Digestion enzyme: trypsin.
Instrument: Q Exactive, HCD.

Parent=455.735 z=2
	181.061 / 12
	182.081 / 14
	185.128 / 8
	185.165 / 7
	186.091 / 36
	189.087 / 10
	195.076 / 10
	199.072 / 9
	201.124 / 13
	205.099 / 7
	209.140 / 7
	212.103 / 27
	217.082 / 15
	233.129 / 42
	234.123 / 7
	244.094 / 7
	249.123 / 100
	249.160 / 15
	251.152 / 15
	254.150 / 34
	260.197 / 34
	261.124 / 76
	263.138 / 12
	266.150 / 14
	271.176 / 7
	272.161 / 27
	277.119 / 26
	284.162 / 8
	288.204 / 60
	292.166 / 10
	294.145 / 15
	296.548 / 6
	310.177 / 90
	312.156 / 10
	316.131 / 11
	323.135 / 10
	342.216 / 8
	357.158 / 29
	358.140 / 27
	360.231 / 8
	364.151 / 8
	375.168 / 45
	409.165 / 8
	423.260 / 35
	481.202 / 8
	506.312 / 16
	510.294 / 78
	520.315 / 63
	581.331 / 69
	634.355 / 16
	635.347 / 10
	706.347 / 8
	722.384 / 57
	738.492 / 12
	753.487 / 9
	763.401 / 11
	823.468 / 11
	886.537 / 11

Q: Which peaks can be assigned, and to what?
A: 249.123 a2, 260.197 y2, 277.119 b2, 375.168 internal-NPY, 423.260 y3, 520.315 y4, 634.355 y5, 763.401 y6

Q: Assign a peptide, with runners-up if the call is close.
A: {"FENPYLK": "strong"}